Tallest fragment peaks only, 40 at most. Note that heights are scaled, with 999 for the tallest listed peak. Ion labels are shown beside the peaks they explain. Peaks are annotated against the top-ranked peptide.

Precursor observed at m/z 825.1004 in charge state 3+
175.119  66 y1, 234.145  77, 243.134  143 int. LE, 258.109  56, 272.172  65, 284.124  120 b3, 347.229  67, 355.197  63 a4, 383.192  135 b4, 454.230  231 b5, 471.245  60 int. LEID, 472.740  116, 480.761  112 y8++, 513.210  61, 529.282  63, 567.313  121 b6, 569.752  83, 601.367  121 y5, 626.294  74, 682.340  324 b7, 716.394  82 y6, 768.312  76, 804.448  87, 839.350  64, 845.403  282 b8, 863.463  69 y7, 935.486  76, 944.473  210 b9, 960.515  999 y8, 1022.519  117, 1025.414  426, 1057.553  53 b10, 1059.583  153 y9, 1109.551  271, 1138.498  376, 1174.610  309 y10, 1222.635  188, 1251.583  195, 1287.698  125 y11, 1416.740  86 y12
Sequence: [Delta:H(2)C(2)]-EAGVAIDYVLEIDVPFDAIIER
Certainty: 90%
Modified residues: an acetaldehyde adduct on the N-terminus; Monoisotopic mass: 2472.2788 Da; Error: +0.2 ppm; Protein match: Adenylate kinase (adk, Q0KE20); Organism: Cupriavidus necator; Observed mass: 2472.279 Da

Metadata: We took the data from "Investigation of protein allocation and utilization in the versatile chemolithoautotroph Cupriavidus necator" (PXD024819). The analysed material came from Cupriavidus necator H16. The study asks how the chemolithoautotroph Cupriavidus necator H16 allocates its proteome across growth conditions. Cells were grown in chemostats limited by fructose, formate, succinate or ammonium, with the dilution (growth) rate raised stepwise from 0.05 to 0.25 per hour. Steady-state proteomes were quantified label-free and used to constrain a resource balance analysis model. Conditions of this sample: strain: H16 (DSM 428); genome: GCA_000009285.2; material: whole cells; setting: chemostat steady state; medium: minimal medium, ammonium limitation (fructose carbon source); dilution rate: 0.25 per hour. enzyme=trypsin. Note that the data were acquired on Q Exactive HF with HCD fragmentation.